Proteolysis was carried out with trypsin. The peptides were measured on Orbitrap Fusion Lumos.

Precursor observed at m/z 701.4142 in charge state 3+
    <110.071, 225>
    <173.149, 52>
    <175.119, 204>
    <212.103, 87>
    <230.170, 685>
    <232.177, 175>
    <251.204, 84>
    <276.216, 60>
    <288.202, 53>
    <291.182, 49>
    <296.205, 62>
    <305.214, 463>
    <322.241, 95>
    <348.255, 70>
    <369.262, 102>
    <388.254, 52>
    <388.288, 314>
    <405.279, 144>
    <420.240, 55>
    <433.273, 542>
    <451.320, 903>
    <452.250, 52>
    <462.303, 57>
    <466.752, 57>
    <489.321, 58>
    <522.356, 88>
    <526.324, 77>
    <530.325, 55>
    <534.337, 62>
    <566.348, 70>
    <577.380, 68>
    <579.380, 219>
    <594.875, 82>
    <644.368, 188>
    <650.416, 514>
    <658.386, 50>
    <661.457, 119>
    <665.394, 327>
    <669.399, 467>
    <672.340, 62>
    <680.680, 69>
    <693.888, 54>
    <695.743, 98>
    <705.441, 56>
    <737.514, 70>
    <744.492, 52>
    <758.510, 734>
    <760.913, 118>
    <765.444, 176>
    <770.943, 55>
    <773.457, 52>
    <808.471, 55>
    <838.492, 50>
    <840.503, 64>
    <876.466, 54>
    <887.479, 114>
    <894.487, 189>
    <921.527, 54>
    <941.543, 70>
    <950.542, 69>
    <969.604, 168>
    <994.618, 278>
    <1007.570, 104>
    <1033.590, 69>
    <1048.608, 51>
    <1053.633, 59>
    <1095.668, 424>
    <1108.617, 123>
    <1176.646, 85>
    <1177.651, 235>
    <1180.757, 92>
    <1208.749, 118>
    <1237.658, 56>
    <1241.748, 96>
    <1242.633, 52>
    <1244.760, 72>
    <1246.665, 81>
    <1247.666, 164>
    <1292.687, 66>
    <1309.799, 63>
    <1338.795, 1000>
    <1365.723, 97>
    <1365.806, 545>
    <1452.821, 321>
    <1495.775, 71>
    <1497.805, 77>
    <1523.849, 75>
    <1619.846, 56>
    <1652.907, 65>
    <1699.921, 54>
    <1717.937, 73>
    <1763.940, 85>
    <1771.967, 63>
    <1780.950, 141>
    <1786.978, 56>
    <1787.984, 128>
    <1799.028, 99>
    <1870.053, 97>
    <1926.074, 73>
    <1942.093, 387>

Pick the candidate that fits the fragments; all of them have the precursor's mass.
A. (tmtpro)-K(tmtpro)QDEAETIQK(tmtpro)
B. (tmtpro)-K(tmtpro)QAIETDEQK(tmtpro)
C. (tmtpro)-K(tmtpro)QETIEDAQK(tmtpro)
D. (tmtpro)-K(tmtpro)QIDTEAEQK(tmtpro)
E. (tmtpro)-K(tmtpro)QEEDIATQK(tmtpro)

Which one? C, (tmtpro)-K(tmtpro)QETIEDAQK(tmtpro). Looking at matched b and y ions, we get 7 for A, 7 for B, 17 for C, 7 for D and 9 for E.

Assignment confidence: confident, 99%
Fragment assignments: 305.214 is cleaved tag, 369.262 is b1++, 451.320 is y1, 579.380 is y2, 650.416 is y3, 669.399 is b6++, 695.743 is p-NH3+++, 737.514 is b1, 765.444 is y4, 876.466 is y5-H2O, 894.487 is y5, 994.618 is b3, 1007.570 is y6, 1095.668 is b4, 1108.617 is y7, 1180.757 is a5, 1208.749 is b5, 1237.658 is y8, 1365.723 is y9, 1452.821 is b7, 1523.849 is b8